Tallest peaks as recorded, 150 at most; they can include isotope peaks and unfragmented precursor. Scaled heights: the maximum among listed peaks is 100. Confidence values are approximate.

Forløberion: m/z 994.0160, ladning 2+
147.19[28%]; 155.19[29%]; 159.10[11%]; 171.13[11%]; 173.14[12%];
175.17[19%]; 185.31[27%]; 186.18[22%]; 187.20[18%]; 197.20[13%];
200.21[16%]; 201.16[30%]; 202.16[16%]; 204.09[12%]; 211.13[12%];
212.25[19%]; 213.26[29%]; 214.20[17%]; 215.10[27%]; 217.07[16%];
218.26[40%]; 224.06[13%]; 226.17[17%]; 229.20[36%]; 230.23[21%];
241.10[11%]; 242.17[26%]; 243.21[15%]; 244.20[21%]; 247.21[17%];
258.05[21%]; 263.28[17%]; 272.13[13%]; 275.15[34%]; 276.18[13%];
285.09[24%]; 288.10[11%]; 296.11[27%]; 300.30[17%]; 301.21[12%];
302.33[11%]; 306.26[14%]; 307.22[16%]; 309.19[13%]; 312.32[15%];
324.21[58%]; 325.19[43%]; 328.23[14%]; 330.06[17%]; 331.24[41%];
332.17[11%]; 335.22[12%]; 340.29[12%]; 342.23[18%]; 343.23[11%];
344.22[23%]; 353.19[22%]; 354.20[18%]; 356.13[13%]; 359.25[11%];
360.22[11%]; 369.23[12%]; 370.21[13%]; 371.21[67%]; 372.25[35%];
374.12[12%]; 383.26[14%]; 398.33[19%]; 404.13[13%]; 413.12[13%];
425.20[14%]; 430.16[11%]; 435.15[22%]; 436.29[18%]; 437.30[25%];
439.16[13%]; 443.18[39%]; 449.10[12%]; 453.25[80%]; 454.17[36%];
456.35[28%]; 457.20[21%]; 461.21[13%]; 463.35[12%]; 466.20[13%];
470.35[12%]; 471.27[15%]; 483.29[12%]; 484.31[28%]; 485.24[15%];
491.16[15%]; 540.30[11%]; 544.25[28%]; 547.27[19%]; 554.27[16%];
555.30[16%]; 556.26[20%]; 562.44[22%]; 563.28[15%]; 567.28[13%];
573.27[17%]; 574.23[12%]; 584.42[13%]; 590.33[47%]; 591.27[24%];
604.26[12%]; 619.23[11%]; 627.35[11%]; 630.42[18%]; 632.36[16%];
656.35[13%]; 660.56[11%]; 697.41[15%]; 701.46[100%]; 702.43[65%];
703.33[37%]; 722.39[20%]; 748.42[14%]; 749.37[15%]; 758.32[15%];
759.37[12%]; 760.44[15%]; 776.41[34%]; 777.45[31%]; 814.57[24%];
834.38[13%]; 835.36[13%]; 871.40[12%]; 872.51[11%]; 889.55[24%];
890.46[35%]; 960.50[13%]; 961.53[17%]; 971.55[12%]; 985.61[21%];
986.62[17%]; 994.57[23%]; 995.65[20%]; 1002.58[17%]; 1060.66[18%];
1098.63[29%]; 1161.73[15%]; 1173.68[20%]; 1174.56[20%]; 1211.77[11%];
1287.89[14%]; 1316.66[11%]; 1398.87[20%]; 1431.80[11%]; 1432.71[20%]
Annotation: {"147.19": "y1", "218.26": "y2", "331.24": "y3", "701.46": "y7", "814.57": "y8", "985.61": "y10", "1098.63": "y11", "1211.77": "y12", "453.25": "b3", "590.33": "b4", "776.41": "b5", "889.55": "b6", "1002.58": "b7", "1173.68": "b9", "200.21": "y2-H2O", "201.16": "y2-NH3", "435.15": "b3-H2O", "758.32": "b5-H2O", "871.40": "b6-H2O", "425.20": "a3", "748.42": "a5", "159.10": "imm. W", "591.27": "b4 M+1"}
Matches:
- EWHHWLIGNIPGSEIAK	99%
Modified residues: none; Formula: C93H135N25O24; Calculated mass: 1986.0112 Da; Error: +3.2 ppm; Share of listed intensity explained: 22%; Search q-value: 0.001; Source protein: Protein D2 isoform X1 (408516, A0A7M7IWK8); Protein's organism: Apis mellifera; Precursor neutral mass: 1986.017 Da

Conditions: The specimen is from Apis mellifera. The sample: material: hemocytes; extract: cell-surface tryptic shaving peptides. Proteolysis was carried out with trypsin. Instrument used: Orbitrap Exploris 240. Fragmentation used: HCD. Expect fragment mass errors of up to 0.5 m/z.